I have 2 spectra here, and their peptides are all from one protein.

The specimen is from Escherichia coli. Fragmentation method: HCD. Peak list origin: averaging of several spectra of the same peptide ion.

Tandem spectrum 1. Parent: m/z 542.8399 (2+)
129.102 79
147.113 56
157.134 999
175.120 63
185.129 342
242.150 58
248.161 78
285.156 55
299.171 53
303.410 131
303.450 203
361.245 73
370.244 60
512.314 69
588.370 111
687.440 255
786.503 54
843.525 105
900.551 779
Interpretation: ALGGVVNIITK, 0.99
Peaks accounted for:
m/z 147.113: y1
m/z 248.161: y2
m/z 361.245: y3
m/z 588.370: y5
m/z 687.440: y6
m/z 786.503: y7
m/z 843.525: y8
m/z 900.551: y9
m/z 185.129: b2
m/z 242.150: b3
m/z 299.171: b4
m/z 129.102: y1-H2O
m/z 157.134: a2

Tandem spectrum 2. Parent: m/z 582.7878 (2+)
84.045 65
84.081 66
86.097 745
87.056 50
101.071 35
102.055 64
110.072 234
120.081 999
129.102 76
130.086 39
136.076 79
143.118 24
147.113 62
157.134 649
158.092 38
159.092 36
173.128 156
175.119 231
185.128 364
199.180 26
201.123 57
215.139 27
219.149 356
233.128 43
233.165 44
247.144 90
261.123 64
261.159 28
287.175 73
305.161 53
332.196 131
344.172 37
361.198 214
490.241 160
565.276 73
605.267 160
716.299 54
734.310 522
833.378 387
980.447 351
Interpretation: ALFVEDEWR, 0.99
Peaks accounted for:
m/z 175.119: y1
m/z 361.198: y2
m/z 490.241: y3
m/z 605.267: y4
m/z 734.310: y5
m/z 833.378: y6
m/z 980.447: y7
m/z 185.128: b2
m/z 332.196: b3
m/z 158.092: y1-NH3
m/z 344.172: y2-NH3
m/z 716.299: y5-H2O
m/z 157.134: a2
m/z 219.149: int FV-CO
m/z 233.165: int LF-CO
m/z 247.144: int FV
m/z 261.159: int LF
m/z 84.045: immonium E-H2O
m/z 86.097: immonium L/I
m/z 102.055: immonium E
m/z 120.081: immonium F
m/z 159.092: immonium W

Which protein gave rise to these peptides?
Colicin I receptor (cirA, P17315).

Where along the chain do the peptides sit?
ALGGVVNIITK (148-158), ALFVEDEWR (363-371).

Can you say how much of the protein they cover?
Coverage = 20/663 residues = 3%.